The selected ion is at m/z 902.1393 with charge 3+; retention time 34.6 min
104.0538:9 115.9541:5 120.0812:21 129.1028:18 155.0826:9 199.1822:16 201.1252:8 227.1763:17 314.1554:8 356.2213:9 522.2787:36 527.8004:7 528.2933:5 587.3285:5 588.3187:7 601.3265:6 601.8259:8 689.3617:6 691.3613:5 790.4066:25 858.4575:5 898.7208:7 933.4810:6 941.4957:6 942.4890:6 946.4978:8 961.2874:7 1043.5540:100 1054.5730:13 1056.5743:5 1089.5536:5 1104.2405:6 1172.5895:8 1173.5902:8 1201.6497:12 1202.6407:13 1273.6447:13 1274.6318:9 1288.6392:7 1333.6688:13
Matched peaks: [(588.3187, "y(5)"), (689.3617, "y(6)"), (790.4066, "y(7)"), (946.4978, "y(9)"), (1043.5540, "y(10)"), (522.2787, "y(10)++"), (1172.5895, "y(11)"), (1273.6447, "y(12)"), (227.1763, "b(2)"), (356.2213, "b(3)"), (941.4957, "b(8)"), (1054.5730, "b(9)"), (527.8004, "b(9)++"), (1201.6497, "b(10)"), (601.3265, "b(10)++"), (199.1822, "a(2)"), (155.0826, "PG internal"), (201.1252, "VT internal"), (104.0538, "imm(M)"), (120.0812, "imm(F)"), (601.8259, "b(10)++ isotope"), (1173.5902, "y(11) isotope")]
Best candidate: ILEVDKENLFMVTEPGVTTGEVQR
Estimated confidence: 0.99
Modifications: none
Molecular formula: C118H194N30O40S
Calculated mass: 2703.3789 Da
Backbone bonds with an ion: 12 of 23
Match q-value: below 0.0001
Residues the ladder does not order: V4-N8, M11-V12, G16-V17, G20-R24

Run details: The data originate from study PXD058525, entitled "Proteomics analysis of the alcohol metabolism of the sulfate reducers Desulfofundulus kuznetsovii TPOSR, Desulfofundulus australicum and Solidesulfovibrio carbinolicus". Experimental condition: material: cells; genotype: wild type; treatment: electron donor: methanol; dose: 20 mM; medium: sulfate basal medium with cobalt and vitamin B12; time: mid-exponential phase. Cleaved with trypsin. The fragmentation method was HCD, and the measurements were made on Orbitrap Exploris 480.